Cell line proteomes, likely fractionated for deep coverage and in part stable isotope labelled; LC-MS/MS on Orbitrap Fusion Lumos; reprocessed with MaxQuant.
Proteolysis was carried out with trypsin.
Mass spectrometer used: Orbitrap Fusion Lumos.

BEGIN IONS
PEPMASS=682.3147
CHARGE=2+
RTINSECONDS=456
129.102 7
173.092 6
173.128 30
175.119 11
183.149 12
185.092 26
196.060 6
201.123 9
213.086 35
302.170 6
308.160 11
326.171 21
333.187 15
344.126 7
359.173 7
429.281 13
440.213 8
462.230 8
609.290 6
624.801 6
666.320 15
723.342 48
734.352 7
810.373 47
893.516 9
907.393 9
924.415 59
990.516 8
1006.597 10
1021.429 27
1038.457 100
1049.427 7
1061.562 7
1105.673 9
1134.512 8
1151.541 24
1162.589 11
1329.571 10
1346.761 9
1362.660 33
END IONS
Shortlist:
* DPLNNSGGFESAR, very high
Modifications: none; Elemental formula: C56H86N18O22; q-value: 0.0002; Observed mass: 1362.615 Da; Stretches of unproven order: G8-F9, S11-A12
Marked peaks: {"1038.457": "y10", "924.415": "y9", "723.342": "y7", "810.373": "y8", "213.086": "b2", "1021.429": "y10-NH3", "185.092": "a2", "1151.541": "y11", "326.171": "b3", "666.320": "y6", "333.187": "y3", "308.160": "b3-H2O", "175.119": "y1", "907.393": "y9-NH3", "440.213": "b4", "1134.512": "y11-NH3", "462.230": "y4", "624.801": "y12²⁺"}